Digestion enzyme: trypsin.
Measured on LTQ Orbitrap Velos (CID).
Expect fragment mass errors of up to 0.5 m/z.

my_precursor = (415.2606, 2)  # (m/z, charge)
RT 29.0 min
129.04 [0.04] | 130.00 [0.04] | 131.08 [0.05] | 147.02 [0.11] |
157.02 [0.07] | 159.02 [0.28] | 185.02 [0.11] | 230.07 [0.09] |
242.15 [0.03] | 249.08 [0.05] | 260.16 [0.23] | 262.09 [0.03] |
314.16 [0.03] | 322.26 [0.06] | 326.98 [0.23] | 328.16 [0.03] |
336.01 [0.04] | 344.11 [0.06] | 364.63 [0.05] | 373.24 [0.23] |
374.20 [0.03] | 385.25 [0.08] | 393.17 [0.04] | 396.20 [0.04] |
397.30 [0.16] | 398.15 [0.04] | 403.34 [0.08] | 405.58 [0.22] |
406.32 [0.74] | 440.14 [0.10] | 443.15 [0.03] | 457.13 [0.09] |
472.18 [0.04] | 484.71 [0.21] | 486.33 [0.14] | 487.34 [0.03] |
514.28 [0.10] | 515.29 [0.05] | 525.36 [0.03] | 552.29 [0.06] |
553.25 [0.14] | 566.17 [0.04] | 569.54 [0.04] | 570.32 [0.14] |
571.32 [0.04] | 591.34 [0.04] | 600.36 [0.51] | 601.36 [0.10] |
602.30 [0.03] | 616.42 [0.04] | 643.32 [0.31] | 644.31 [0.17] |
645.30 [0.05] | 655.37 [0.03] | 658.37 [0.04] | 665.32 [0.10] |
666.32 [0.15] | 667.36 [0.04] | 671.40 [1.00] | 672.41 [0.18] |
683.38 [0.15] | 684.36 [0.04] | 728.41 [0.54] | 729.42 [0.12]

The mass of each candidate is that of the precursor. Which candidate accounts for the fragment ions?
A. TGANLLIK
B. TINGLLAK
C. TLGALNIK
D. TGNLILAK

A

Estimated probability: 99%
Ions assigned: y1-H2O at 129.04; y1-NH3 at 130.00; a2 at 131.08; y1 at 147.02; b2 at 159.02; b3 at 230.07; y2-H2O at 242.15; y2 at 260.16; b4 at 344.11; y3 at 373.24; y3 13C at 374.20; parent-H2O²⁺ at 406.32; b5-NH3 at 440.14; b5 at 457.13; y4 at 486.33; y4 13C at 487.34; b6-H2O at 552.29; b6-NH3 at 553.25; b6 at 570.32; b6 13C at 571.32; y5 at 600.36; y5 13C at 601.36; a7 at 655.37; b7-H2O at 665.32; b7-NH3 at 666.32; b7-NH3 13C at 667.36; y6 at 671.40; y6 13C at 672.41; b7 at 683.38; b7 13C at 684.36; y7 at 728.41; y7 13C at 729.42